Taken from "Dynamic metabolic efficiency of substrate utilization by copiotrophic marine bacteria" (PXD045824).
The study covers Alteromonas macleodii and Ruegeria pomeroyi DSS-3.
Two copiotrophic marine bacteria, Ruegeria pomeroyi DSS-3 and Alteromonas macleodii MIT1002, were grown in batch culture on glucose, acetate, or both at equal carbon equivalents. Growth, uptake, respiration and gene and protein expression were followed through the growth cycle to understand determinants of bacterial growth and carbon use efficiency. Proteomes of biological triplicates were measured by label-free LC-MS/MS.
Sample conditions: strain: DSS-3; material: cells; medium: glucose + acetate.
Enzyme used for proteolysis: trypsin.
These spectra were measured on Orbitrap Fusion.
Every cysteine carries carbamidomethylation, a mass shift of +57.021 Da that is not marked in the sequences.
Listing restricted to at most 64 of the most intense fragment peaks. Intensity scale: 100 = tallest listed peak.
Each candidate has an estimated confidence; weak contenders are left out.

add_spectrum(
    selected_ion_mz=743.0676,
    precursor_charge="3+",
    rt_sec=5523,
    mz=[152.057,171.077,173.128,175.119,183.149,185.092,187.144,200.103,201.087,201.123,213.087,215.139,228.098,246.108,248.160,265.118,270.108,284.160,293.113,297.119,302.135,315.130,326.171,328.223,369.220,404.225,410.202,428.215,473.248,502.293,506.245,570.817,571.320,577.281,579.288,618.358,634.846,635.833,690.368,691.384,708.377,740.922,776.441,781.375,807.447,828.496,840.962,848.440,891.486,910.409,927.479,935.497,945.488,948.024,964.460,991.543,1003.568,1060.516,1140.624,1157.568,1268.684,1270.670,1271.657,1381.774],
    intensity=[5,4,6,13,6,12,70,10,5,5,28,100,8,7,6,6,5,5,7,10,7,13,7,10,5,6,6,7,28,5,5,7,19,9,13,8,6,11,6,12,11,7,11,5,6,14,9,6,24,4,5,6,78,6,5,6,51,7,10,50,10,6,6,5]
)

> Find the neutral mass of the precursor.
Using (m/z − 1.00728) × 3, the mass is 2226.181 Da.

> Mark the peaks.
175.119 = y1, 571.320 = y5, 708.377 = y6, 807.447 = y7, 404.225 = y7 2+, 1003.568 = y9, 1140.624 = y10, 570.817 = y10 2+, 1268.684 = y12, 634.846 = y12 2+, 1381.774 = y13, 691.384 = y13 2+, 740.922 = y14 2+, 776.441 = y15 2+, 840.962 = y16 2+, 891.486 = y17 2+, 948.024 = y18 2+, 991.543 = y19 2+, 246.108 = b3, 690.368 = y6-H2O, 228.098 = b3-H2O, 315.130 = b4-H2O, 428.215 = b5-H2O, 302.135 = int. TEA

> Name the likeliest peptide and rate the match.
SGTSLTEAVLGAHPVVHPLGER
Estimated confidence: 0.99
Likely also present: TLLPDPGTLAEETK (2+), giving 215.139 = b2, 248.160 = y2, 328.223 = b3, 506.245 = y4, 577.281 = y5, 848.440 = y8, 945.488 = y9, 1060.516 = y10, 1157.568 = y11